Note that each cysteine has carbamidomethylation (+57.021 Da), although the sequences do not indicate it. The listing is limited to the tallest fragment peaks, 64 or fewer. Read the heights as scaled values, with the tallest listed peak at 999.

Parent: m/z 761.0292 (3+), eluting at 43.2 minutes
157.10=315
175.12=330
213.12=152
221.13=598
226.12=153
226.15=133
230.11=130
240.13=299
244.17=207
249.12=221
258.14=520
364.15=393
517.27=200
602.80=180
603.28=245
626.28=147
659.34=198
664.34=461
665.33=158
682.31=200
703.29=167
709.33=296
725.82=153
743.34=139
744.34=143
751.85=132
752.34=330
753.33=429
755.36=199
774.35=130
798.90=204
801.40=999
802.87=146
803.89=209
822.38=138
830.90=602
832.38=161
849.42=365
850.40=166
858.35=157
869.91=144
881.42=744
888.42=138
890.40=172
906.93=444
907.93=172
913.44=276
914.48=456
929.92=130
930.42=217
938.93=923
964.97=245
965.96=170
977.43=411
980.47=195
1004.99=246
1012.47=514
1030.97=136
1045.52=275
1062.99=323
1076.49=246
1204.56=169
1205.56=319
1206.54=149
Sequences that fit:
1) GVTFDTGGNDIKVSHGM(ox)VGMSR | 0.50
2) GVTFDTGGNDIKVSHGMVGM(ox)SR | 0.50
Precursor neutral mass: 2280.066 Da
Labelled peaks (top candidate): {"y18 2+": 938.93, "y17 2+": 881.42, "y16 2+": 830.90, "internal TF-CO": 221.13, "b3": 258.14, "y19 2+": 1012.47, "y18-CH4SO 2+": 906.93, "y7": 753.33, "y9": 977.43, "internal TFD": 364.15, "y17-CH4SO 2+": 849.42, "y1": 175.12, "y20 2+": 1062.99, "b12": 1205.56, "b2": 157.10, "b3-H2O": 240.13, "y10": 1076.49, "b12 2+": 603.28, "internal TF": 249.12, "y18-NH3 2+": 930.42, "y16-CH4SO 2+": 798.90, "prec-NH3 3+": 755.36, "y12 2+": 659.34, "y19-CH4SO 2+": 980.47, "y11 2+": 602.80, "b18-NH3 2+": 907.93, "y8": 890.40, "y16-NH3 2+": 822.38, "y18-H2O 2+": 929.92}

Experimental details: This one is from Nasonia vitripennis. Enzyme used for proteolysis: trypsin. MS instrument: Q Exactive HF.